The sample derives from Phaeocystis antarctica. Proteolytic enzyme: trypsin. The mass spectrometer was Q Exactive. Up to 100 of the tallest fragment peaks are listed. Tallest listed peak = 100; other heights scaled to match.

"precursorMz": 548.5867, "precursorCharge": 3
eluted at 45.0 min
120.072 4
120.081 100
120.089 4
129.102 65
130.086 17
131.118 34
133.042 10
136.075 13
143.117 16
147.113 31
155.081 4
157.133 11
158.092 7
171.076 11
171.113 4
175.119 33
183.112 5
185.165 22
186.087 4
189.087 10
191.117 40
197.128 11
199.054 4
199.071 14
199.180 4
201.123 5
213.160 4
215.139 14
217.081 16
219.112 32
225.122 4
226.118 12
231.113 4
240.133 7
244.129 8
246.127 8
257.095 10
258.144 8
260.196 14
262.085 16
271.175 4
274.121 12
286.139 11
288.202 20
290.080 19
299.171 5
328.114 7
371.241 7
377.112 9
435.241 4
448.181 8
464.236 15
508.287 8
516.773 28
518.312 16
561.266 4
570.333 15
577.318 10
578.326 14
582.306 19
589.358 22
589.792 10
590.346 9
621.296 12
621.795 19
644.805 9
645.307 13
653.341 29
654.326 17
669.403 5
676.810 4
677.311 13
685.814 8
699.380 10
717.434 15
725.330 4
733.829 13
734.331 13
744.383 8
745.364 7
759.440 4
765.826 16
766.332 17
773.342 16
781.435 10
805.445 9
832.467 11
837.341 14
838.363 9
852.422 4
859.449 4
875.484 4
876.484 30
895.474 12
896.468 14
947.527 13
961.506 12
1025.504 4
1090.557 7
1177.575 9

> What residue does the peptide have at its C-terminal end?
That is arginine (R).

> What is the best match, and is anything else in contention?
LC(+57.02)ESEEDKAFM(+15.99)LR
Probability: 99%

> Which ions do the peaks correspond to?
- 120.081: immonium F
- 133.042: immonium C(cam)
- 158.092: y1-NH3
- 175.119: y1
- 246.127: a2
- 271.175: y2-NH3
- 274.121: b2
- 288.202: y2
- 371.241: y3-CH4SO
- 377.112: internal-C(+57.02)ES
- 435.241: y3
- 582.306: y4
- 621.296: y10 2+
- 653.341: y5
- 676.810: y11-H2O 2+
- 685.814: y11 2+
- 717.434: y6-CH4SO
- 733.829: y12-CH4SO 2+
- 734.331: y12-CH4SO 2+ 13C
- 765.826: y12 2+
- 766.332: y12 2+ 13C
- 781.435: y6
- 832.467: y7-CH4SO
- 896.468: y7
- 961.506: y8-CH4SO
- 1025.504: y8
- 1090.557: y9-CH4SO
- 1177.575: y10-CH4SO

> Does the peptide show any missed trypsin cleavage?
The peptide has 1, after K8.

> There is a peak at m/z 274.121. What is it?
At m/z 274.121 the ion is b2, which denotes the first 2 residues (LC), charge 1+.

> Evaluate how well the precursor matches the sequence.
We calculate m/z 548.5850, so the error is +3.1 ppm.